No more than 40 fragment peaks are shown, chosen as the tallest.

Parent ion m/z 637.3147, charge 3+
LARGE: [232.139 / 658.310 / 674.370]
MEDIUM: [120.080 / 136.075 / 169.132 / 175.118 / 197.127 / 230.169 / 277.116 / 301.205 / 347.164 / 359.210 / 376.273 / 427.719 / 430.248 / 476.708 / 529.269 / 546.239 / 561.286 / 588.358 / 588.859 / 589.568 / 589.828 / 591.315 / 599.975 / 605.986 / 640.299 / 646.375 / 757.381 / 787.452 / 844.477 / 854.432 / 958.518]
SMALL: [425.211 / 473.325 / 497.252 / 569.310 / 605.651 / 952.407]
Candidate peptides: {"[TMT6plex]-EAMLLGNPVES[Phospho]IDGR": "99%"}
Mods: a TMT 6/10/11-plex tag on the N-terminus and phosphorylation on S11
Chemical formula: C75[13C]4H134N20[15N]O29PS
Calculated monoisotopic mass: 1908.9219 Da
Precursor error: +0.2 ppm
Matched intensity: 68%
Bond coverage: 10 of 14
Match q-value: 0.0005
Protein: MARVEL domain-containing 2a (marveld2a, F1QIE2)
Neutral mass: 1908.922 Da
Residues the ladder does not order: P8-I12
Ion assignments: 169.132 [internal PV-CO], 175.118 [y1], 197.127 [internal PV], 230.169 [intact tag], 232.139 [y2], 347.164 [y3], 359.210 [b1], 427.719 [y8-H3PO4++], 430.248 [b2], 476.708 [y8++], 529.269 [y5-H3PO4], 561.286 [b3], 646.375 [a4], 658.310 [y6-H3PO4], 674.370 [b4], 757.381 [y7-H3PO4], 787.452 [b5], 844.477 [b6], 854.432 [y8-H3PO4], 952.407 [y8], 958.518 [b7]

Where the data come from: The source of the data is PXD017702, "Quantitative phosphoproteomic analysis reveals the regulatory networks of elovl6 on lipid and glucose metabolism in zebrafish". Taxon: Danio rerio. The sample: material: liver; extract: IMAC phosphopeptide enrichment; tmt mix: wild type and elovl6 knockout livers. Digestion of the proteins employed trypsin. The fragmentation method was HCD, and the measurements were made on Q Exactive Plus.